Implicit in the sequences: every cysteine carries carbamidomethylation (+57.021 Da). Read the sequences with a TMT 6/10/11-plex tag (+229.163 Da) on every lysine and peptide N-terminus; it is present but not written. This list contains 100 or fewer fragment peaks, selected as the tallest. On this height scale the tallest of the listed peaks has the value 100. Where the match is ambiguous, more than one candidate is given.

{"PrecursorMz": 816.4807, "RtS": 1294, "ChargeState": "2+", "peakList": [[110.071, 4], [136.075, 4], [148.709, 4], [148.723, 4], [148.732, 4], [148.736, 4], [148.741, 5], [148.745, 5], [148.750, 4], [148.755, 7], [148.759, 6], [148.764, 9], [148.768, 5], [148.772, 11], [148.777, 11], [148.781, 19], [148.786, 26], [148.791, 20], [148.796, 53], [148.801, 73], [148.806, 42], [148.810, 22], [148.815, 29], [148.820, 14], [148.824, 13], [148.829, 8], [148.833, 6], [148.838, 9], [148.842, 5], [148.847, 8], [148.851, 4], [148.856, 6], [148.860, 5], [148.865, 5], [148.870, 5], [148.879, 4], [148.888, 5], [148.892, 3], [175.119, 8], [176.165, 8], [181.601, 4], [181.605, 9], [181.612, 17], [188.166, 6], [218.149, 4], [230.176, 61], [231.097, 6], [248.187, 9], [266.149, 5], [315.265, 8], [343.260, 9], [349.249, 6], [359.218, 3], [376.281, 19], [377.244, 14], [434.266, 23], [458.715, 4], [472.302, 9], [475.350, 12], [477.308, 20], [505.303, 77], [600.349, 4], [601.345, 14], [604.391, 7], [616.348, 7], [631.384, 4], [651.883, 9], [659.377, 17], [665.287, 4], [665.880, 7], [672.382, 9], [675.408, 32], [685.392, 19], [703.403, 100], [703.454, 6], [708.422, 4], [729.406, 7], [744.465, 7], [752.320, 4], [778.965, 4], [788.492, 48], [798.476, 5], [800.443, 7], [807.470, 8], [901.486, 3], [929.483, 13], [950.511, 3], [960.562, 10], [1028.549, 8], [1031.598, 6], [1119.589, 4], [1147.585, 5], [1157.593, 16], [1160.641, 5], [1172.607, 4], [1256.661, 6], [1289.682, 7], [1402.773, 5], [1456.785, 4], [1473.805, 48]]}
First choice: LEEAGAEVEVK
Reliability: 0.90
Calculated mass: 1630.9183 Da
Precursor error: +17.5 ppm
Matched intensity: 15%
Bond coverage: 10 of 10
Observed mass: 1630.947 Da
Peptide ends: one end was not made by the enzyme
Residues the ladder does not order: none
Matched peaks: y1 at 376.281 | y2 at 475.350 | y3 at 604.391 | y4 at 703.454 | y7 at 960.562 | y8 at 1031.598 | y9 at 1160.641 | y10 at 1289.682 | b1 at 343.260 | b2 at 472.302 | b3 at 601.345 | b4 at 672.382 | b5 at 729.406 | b6 at 800.443 | b7 at 929.483 | b8 at 1028.549 | b9 at 1157.593 | b10 at 1256.661 | a1 at 315.265 | a7 at 901.486 | prec-H2O^2 at 807.470

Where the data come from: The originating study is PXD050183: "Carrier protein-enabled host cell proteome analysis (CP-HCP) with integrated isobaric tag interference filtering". In terms of species, the sample is from Escherichia coli. The study tests how a high-abundance recombinant protein (BSA) interferes with quantification of E. coli host cell proteins in TMT-multiplexed carrier-proteome experiments. It compares MS2 and MS3 (SPS with real-time search) acquisition methods and introduces an interference detection channel to flag co-isolation and co-fragmentation. Conditions of this sample: strain: DH5-alpha; material: cell lysate digest; medium: LB broth. Peptides were produced with trypsin as the protease. Fragmentation was carried out by HCD, with Orbitrap Fusion as the instrument.